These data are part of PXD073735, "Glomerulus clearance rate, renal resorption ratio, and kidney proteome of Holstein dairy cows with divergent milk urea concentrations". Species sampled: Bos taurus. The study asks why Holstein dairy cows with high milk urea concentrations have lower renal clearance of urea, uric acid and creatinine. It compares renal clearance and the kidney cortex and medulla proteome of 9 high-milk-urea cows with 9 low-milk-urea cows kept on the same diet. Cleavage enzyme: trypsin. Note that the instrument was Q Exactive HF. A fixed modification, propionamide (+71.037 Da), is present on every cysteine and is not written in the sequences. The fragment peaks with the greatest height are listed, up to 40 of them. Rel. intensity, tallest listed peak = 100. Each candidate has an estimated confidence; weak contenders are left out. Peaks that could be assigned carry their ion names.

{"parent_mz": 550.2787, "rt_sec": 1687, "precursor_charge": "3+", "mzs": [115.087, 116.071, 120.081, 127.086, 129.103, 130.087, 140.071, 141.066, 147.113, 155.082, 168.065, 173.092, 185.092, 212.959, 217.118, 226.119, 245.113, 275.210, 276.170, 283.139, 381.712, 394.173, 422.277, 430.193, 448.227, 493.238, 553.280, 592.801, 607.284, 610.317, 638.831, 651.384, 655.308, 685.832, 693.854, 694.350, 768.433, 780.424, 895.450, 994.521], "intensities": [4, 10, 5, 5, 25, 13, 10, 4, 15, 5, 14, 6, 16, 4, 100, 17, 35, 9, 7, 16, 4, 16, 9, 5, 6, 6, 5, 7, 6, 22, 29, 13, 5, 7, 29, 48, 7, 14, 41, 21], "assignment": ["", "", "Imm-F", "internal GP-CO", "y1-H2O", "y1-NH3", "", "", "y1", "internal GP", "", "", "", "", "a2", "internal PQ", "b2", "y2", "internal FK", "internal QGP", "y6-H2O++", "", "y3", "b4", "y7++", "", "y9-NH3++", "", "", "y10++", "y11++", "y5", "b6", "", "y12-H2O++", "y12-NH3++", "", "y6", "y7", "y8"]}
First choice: TE[Methyl]QGPQVDETQFKK (prob. 85%)
Calculated mass: 1647.8104 Da | Error: +2.3 ppm | Share of listed intensity explained: 81% | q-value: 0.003 | Protein match: Aldehyde dehydrogenase, mitochondrial (ALDH2, P20000) | Taxon: Bos taurus | Order not fixed by the main ion series: T1-E2, P5-Q6, T10-Q11